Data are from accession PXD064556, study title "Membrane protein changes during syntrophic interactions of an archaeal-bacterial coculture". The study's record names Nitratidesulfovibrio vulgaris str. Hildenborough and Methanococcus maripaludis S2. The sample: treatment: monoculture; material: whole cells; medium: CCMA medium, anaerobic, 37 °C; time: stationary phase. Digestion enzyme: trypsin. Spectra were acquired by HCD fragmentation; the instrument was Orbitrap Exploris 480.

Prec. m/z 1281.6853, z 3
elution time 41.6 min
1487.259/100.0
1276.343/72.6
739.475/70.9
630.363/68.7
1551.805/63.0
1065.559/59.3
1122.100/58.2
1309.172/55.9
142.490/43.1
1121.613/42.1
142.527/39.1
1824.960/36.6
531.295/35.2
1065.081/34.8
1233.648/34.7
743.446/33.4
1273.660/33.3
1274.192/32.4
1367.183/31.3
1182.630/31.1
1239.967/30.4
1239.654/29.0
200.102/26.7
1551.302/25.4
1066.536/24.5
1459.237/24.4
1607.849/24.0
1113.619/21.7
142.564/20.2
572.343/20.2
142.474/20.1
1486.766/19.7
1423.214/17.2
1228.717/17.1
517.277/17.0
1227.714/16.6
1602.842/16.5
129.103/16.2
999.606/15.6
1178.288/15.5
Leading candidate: GAAIFAVLKGALDAGMDIPHGDKIIADEERLNGTHVK
Est. probability: 0.90
Formula: C169H276N48O52S
Theoretical neutral mass: 3842.0149 Da
Bonds covered: 9 of 36
Organism: Methanococcus maripaludis
Precursor neutral mass: 3842.034 Da
Fragment annotation:
630.363	b7
1121.613	y20^2
531.295	b6
743.446	b8
1182.630	y10
200.102	b3
1486.766	y28^2
1228.717	b13+i
1227.714	b13
129.103	y1-18
999.606	b11